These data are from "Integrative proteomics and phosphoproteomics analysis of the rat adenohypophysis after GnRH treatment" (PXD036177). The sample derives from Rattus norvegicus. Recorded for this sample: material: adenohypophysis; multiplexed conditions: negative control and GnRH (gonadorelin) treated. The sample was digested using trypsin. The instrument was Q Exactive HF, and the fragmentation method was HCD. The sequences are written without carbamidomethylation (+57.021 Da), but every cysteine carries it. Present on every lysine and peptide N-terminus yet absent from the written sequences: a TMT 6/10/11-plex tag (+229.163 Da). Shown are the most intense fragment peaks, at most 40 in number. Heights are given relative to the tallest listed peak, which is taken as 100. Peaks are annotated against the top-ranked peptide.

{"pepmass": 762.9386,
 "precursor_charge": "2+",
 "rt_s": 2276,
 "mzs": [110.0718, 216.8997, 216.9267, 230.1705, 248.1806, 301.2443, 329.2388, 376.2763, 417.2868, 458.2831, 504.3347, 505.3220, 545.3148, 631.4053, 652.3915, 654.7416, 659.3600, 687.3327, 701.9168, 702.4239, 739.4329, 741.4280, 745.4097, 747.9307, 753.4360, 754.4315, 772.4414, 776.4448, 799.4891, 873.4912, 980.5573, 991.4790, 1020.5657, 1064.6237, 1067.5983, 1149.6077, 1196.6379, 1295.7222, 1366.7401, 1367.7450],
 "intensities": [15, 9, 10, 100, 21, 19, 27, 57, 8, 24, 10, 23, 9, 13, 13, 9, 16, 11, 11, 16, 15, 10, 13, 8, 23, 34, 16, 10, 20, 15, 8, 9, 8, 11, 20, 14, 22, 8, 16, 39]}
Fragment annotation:
230.1705 → tag ion
376.2763 → y1
754.4315 → precursor-NH3²⁺
329.2388 → b1
458.2831 → b2
505.3220 → y2
753.4360 → y4
1196.6379 → y8
1067.5983 → y7
301.2443 → a1
772.4414 → b5
659.3600 → b4
873.4912 → b6
1149.6077 → b8
652.3915 → y3
545.3148 → b3
1020.5657 → b7
980.5573 → y6
Best match: VESNLTFEK (0.99)
Modifications: only the fixed ones | Error: +1.7 ppm | Backbone bonds with an ion: 8 of 8 | Organism: Rattus norvegicus | Neutral mass: 1523.863 Da | Residues whose order the peaks leave open: none